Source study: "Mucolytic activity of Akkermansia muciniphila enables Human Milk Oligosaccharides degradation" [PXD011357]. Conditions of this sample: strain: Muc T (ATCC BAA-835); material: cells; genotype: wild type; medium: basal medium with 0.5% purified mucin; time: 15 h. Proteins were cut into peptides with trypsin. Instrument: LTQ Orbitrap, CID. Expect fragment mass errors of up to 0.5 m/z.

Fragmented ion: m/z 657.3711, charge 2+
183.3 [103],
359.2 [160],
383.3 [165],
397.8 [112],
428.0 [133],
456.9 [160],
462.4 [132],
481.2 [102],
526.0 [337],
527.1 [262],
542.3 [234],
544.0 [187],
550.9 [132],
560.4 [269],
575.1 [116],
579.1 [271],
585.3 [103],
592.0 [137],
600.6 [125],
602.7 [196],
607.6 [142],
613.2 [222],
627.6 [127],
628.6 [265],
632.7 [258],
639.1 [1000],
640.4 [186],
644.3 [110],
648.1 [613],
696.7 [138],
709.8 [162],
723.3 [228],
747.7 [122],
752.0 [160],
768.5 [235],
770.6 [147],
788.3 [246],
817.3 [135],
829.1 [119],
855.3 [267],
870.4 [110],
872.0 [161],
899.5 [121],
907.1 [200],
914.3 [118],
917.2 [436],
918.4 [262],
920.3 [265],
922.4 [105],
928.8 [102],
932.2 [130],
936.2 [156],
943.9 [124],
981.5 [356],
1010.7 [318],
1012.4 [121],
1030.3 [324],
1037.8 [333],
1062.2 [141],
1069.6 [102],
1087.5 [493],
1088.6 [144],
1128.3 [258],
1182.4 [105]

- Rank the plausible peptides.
  LIGLEEVANVEK
How sure: confident
Lower-ranked matches: none

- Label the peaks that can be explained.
  560.4 is y(5), 788.3 is y(7), 917.2 is y(8), 1030.3 is y(9), 1087.5 is y(10), 526.0 is b(5), 1012.4 is y(9)-H2O, 922.4 is b(9)-NH3, 648.1 is prec-H2O^2+, 918.4 is y(8) 13C, 1088.6 is y(10) 13C

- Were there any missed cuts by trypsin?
  No.